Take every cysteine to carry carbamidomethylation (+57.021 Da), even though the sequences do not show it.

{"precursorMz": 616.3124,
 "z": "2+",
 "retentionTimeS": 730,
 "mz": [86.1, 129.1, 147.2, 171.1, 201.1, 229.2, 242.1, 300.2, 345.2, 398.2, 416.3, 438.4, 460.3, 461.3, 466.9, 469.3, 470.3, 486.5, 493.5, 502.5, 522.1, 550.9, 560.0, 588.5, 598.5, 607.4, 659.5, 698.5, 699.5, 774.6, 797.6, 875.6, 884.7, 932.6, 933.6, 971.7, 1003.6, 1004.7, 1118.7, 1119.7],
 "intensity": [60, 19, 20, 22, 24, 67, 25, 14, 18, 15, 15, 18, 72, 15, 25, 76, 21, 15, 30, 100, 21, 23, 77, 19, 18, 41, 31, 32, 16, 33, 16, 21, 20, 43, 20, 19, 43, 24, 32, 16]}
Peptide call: IDAGTDAKPSEK (99%)
PTMs: none; Formula: C51H86N14O21; Calculated monoisotopic mass: 1230.6092 Da; Mass error: +0.9 ppm; Explained intensity: 64%; Protein match: protein disulfide-isomerase (TGME49_249270, S8G9U7); Measured neutral mass: 1230.610 Da; Stretches of unproven order: P9-E11
Peak annotations: y1+ (147.2); a2+ (201.1); b2+ (229.2); b3+ (300.2); y3-H2O+ (345.2); y8++ (438.4); y4+ (460.3); y4+ M+1 (461.3); y9++ (466.9); y10++ (502.5); y11-H2O++ (550.9); y11++ (560.0); y5+ (588.5); p-H2O++ (607.4); y6+ (659.5); y7+ (774.6); y8+ (875.6); y9+ (932.6); y9+ M+1 (933.6); y10+ (1003.6); y10+ M+1 (1004.7); y11+ (1118.7); y11+ M+1 (1119.7)

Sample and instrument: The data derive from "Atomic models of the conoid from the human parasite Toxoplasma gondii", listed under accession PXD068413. The sample originates from Toxoplasma gondii. Proteolytic enzyme: trypsin. Acquired on Orbitrap Eclipse. Expect fragment mass errors of up to 0.5 m/z.